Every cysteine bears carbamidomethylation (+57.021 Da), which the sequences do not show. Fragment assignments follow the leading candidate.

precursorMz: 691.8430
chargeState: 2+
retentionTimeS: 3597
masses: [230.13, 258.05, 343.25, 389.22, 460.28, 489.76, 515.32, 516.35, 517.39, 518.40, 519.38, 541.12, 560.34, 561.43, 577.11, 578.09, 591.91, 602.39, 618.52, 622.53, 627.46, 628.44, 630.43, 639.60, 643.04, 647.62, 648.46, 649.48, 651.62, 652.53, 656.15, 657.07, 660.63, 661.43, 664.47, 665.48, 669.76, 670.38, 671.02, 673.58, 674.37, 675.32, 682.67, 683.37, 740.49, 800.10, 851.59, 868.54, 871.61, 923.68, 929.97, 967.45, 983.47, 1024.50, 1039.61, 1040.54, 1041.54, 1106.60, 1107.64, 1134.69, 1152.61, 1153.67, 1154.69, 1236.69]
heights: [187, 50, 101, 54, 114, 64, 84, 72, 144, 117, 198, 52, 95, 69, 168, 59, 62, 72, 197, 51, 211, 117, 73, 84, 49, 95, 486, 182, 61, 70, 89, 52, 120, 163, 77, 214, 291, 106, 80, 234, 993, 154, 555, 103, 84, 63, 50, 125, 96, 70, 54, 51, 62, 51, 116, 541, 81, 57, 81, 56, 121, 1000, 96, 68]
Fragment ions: 389.22 -> y3, 740.49 -> y6, 868.54 -> y7, 983.47 -> y8, 1040.54 -> y9, 1153.67 -> y10, 230.13 -> b2, 343.25 -> b3, 515.32 -> b5, 1107.64 -> b10, 1236.69 -> b11, 258.05 -> y2-18, 560.34 -> y5-17, 851.59 -> y7-17, 682.67 -> p-18^2, 1041.54 -> y9 13C, 1154.69 -> y10 13C
Putative peptide: TQLGDQYSTLEK
Match probability: 0.99
Alternative assignments: n/a
Elemental formula: C59H95N15O23; Calculated monoisotopic mass: 1381.6725 Da; Mass error: -0.8 ppm; Protein: Foldase protein PrsA (prsA, A0AAX3RKB1); Residues: 83-94; Organism: Bacillus subtilis; Stretches of unproven order: T1-Q2, Y7-T9

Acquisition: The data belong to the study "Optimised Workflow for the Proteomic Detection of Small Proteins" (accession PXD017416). The sample was prepared from Bacillus subtilis subsp. subtilis str. 168. Sample details: strain: 168 trp+; material: cells; extract: Lys-C digest; method: LTQ Orbitrap Elite, CID. Ion dissociation was performed by CID. Fragment tolerance: 0.5 m/z.